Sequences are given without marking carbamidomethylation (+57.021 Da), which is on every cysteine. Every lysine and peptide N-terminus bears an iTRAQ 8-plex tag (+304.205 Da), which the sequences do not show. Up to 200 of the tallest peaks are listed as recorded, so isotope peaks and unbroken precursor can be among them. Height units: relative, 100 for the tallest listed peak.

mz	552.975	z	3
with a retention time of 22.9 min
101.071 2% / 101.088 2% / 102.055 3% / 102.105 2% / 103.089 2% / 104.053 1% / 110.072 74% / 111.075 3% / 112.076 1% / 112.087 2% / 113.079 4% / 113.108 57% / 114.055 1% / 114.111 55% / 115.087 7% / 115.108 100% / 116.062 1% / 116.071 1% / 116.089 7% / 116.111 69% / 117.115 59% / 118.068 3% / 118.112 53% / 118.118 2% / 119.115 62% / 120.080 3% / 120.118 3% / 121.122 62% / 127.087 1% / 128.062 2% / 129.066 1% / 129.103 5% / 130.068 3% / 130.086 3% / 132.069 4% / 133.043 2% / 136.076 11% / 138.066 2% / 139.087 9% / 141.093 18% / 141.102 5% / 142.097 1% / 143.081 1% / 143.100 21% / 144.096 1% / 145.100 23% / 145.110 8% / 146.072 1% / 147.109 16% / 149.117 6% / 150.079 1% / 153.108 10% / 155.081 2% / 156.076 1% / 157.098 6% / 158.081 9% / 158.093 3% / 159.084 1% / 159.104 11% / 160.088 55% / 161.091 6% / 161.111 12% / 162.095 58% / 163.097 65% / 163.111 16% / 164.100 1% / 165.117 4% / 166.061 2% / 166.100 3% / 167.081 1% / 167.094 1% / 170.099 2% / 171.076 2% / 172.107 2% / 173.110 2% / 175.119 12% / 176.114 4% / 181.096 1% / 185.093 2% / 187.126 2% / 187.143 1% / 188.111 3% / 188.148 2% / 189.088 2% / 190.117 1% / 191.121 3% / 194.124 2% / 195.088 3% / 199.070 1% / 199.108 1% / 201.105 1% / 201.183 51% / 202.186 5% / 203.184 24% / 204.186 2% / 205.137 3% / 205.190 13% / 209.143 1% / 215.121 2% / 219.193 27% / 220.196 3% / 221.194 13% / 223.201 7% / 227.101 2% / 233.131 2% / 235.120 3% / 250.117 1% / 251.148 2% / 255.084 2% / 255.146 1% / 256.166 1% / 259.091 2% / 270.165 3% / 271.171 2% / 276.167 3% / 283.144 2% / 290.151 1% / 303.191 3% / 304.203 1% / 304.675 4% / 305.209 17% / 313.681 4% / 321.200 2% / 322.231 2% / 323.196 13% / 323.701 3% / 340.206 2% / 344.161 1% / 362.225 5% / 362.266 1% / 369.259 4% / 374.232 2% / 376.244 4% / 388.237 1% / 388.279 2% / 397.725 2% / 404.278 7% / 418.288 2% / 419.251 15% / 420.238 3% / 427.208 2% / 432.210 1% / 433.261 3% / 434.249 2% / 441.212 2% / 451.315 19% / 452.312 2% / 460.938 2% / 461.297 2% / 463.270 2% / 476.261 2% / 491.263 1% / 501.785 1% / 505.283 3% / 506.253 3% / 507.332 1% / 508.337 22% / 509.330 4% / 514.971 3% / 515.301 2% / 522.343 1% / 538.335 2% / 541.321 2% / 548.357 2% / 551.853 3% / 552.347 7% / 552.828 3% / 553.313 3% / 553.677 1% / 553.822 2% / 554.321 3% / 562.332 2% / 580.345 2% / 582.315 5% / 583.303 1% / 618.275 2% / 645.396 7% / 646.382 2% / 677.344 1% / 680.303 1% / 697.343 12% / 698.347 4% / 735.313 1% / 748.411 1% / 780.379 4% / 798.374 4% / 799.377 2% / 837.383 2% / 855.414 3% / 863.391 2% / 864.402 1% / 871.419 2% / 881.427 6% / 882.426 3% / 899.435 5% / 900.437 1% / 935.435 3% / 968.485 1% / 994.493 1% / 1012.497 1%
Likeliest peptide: NYDTTIHGK 0.99
Elemental formula: C59[13C]14H117N19[15N]2O22
Theoretical neutral mass: 1655.9092 Da
Share of listed intensity explained: 47%
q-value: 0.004
Source protein: Unconventional myosin-Id (MYO1D, O94832)
Location: 367-375
Taxon: Homo sapiens
Marked peaks:
m/z 451.32: y(1)
m/z 508.34: y(2)
m/z 645.40: y(3)
m/z 419.25: b(1)
m/z 582.32: b(2)
m/z 697.34: b(3)
m/z 899.44: b(5)
m/z 780.38: b(4)-H2O
m/z 881.43: b(5)-H2O
m/z 110.07: imm H
m/z 136.08: imm Y
m/z 305.21: whole tag
m/z 113.11: tag reporter
m/z 114.11: tag reporter
m/z 115.11: tag reporter
m/z 116.11: tag reporter
m/z 117.12: tag reporter
m/z 118.11: tag reporter
m/z 118.12: tag reporter
m/z 119.12: tag reporter
m/z 120.12: tag reporter
m/z 121.12: tag reporter
m/z 111.08: imm H M+1
m/z 698.35: b(3) M+1
m/z 882.43: b(5)-H2O M+1
m/z 900.44: b(5) M+1

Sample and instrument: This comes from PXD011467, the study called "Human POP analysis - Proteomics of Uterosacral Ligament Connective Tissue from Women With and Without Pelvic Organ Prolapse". Origin (species): Homo sapiens. Tissue ground in liquid nitrogen, extracted in SDS/DTT/Tris buffer at 95 °C with sonication, tryptic digestion, iTRAQ labelling, LC-MS/MS on a Q Exactive. Recorded for this sample: material: uterosacral ligament connective tissue. The proteins underwent trypsin digestion. Mass spectrometer: Q Exactive.